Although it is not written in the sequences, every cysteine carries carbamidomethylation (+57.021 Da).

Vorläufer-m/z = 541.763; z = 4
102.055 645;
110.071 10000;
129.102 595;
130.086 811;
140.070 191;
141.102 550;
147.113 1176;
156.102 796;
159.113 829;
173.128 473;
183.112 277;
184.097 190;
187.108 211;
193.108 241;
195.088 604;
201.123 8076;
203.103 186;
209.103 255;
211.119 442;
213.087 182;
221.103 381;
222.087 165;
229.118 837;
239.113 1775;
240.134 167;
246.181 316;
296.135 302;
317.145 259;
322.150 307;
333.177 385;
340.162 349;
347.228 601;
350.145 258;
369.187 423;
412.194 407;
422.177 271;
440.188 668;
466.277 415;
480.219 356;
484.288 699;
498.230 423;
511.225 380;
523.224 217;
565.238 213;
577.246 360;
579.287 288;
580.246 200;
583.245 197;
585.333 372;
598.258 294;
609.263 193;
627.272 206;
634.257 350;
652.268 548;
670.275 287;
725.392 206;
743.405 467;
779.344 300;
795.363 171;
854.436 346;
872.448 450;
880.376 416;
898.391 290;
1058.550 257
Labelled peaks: y1 +K 147.113; y2 +V 246.181; y3 +T 347.228; y4 +H 484.288; y5 +T 585.333; y7 +GT 743.405; y8 +E 872.448; y10 +SV 1058.550; b2 +DI 229.118; b9 898.391; y1-H2O 129.102; y1-NH3 130.086; y4-H2O 466.277; y7-H2O 725.392; y8-H2O 854.436; b9-H2O 880.376; a2 201.123; int SV-CO 159.113; int SV 187.108; int HG 195.088; int TT 203.103; int HA 209.103; int TH-CO 211.119; int TH-H2O 221.103; int TH 239.113; int THG 296.135; int TTH-H2O 322.150; int TTH 340.162; E immonium 102.055; H immonium 110.071
Possible sequences:
1) DIETHGGTSHASVEGTTHTVK (99%)
Explained intensity: 75%
Measured neutral mass: 2163.023 Da
Order not shown by the fragments: D1-I2, E3-S9, H10-A11, S12-V13, G15-T16

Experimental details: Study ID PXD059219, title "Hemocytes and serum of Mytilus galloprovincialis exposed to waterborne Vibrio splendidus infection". The sample comes from Mytilus galloprovincialis. Conditions of this sample: run type: fraction series; material: hemocytes; tmt mix: 5 control and 5 Vibrio splendidus infected pools; fraction: high pH fraction 1. The peptides come from proteins digested with trypsin. Tandem mass spectra were obtained on LTQ Orbitrap Elite.